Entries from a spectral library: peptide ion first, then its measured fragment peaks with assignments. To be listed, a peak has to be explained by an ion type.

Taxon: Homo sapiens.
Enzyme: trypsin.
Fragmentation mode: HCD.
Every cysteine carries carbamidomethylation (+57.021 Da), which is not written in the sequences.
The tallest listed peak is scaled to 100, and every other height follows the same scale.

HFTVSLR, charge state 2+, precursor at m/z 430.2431
110.072  100 = immonium H, 112.088  1 = immonium R-NH3, 120.082  4 = immonium F, 158.093  5 = y1-NH3,
173.130  5 = int TV-CO, 175.120  16 = y1, 201.125  4 = int TV, 221.129  2 = int FT-CO,
231.114  2 = int FT-H2O, 249.124  2 = int FT, 257.141  47 = a2, 270.146  2 = int TVS-H2O,
271.178  4 = y2-NH3, 285.136  48 = b2, 288.156  2 = int TVS, 288.204  2 = y2,
358.210  7 = y3-NH3, 375.236  5 = y3, 386.183  2 = b3, 421.241  3 = precursor-H2O++,
457.277  2 = y4-NH3, 467.242  1 = b4-H2O, 474.306  10 = y4, 554.276  2 = b5-H2O,
557.346  7 = y5-H2O, 572.286  1 = b5, 575.355  82 = y5, 704.412  6 = y6-H2O,
722.424  83 = y6
Confidence in the match: 0.99

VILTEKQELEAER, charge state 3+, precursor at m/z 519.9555
101.072  11 = immonium Q, 102.056  9 = immonium E, 158.093  6 = y1-NH3, 175.120  31 = y1,
185.165  100 = a2, 213.160  33 = b2, 358.173  4 = y3-NH3, 375.199  23 = y3,
486.232  4 = y4-H2O, 487.251  4 = int TEKQ, 493.256  4 = y8-NH3++, 501.765  21 = y8++,
504.243  21 = y4, 557.284  4 = y9-H2O++, 566.286  4 = y9++, 616.811  10 = y10++,
617.324  31 = y5, 664.348  5 = y11-H2O++, 664.850  5 = y11-H2O++ isotope, 673.354  10 = y11++,
728.364  10 = y6-H2O, 746.369  41 = y6, 856.418  10 = y7-H2O, 857.402  19 = y7-NH3,
874.428  58 = y7, 1002.526  19 = y8, 1114.548  3 = y9-NH3, 1131.567  11 = y9,
1232.614  6 = y10
Confidence in the match: 0.99

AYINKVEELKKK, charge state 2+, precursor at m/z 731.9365
129.102  100 = y1-H2O, 130.086  13 = y1-NH3, 136.075  28 = immonium Y, 147.113  32 = y1,
207.112  76 = a2, 211.107  5 = int VE-H2O, 228.133  9 = int IN, 228.170  3 = int KV,
229.118  6 = int VE, 235.107  68 = b2, 242.186  12 = int LK, 243.144  22 = int NK,
249.159  6 = int YI-CO, 257.197  21 = y2-H2O, 258.181  4 = y2-NH3, 259.092  5 = int EE,
275.207  37 = y2, 277.155  4 = int YI, 342.213  5 = int NKV, 348.191  15 = b3,
356.228  6 = int INK, 358.160  14 = int VEE, 370.280  3 = int LKK, 371.227  3 = int ELK,
372.175  5 = int EEL, 385.292  4 = y3-H2O, 391.196  4 = int YIN, 403.302  12 = y3,
434.240  6 = a4, 455.295  4 = int INKV, 462.234  6 = b4, 471.243  8 = int VEEL,
501.318  3 = y8++, 516.386  12 = y4, 549.829  4 = y9-NH3++, 558.342  10 = y9++,
573.302  4 = b5-NH3, 606.373  4 = y10-NH3++, 614.884  16 = y10++, 645.428  9 = y5,
658.881  6 = b11++, 671.386  5 = b6-H2O, 672.369  7 = b6-NH3, 689.397  12 = b6,
696.413  6 = y11++, 722.929  3 = precursor-H2O++, 723.423  6 = precursor-NH3++, 723.922  7 = precursor-NH3++ isotope,
756.460  5 = y6-H2O, 774.470  24 = y6, 818.439  6 = b7, 855.528  7 = y7-H2O,
873.539  38 = y7, 947.482  9 = b8, 1001.633  19 = y8, 1060.567  7 = b9,
1098.655  6 = y9-NH3, 1115.676  31 = y9, 1188.657  5 = b10, 1228.760  14 = y10
Confidence in the match: 0.99

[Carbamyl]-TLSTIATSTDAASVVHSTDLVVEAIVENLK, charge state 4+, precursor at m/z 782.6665
145.061  12 = b1, 147.113  12 = y1, 157.134  4 = int IA-CO, 161.092  5 = int ST-CO,
171.077  10 = int ST-H2O, 173.092  9 = int AT, 185.129  5 = int IA, 187.145  25 = int TI-CO,
189.087  5 = int ST, 201.124  17 = int LS, 215.140  15 = int TI, 229.119  33 = int DL,
240.135  85 = b2-H2O, 258.146  29 = b2, 260.197  5 = y2, 284.161  29 = int LST-H2O,
286.176  9 = int TIA, 300.156  14 = int VEA, 302.171  11 = int LST, 327.166  37 = b3-H2O,
343.161  13 = int VEN, 345.178  17 = b3, 357.212  9 = y3-NH3, 373.207  5 = int STIA,
374.241  29 = y3, 428.214  89 = b4-H2O, 441.175  5 = int HSTD, 446.227  14 = b4,
456.243  9 = int IVEN, 503.284  62 = y4, 541.298  61 = b5-H2O, 559.310  20 = b5,
602.352  98 = y5, 630.342  15 = b6, 715.439  83 = y6, 786.474  98 = y7,
897.504  11 = y8-H2O, 915.516  100 = y8, 942.452  9 = b19-H2O++, 976.534  14 = y18++,
1014.585  67 = y9, 1047.581  5 = y20++, 1048.076  12 = y20++ isotope, 1105.085  16 = y21++,
1113.655  18 = y10, 1155.617  11 = y22++, 1199.124  14 = y23++, 1226.729  5 = y11,
1285.175  11 = y25++, 1666.897  9 = y15
Confidence in the match: 0.99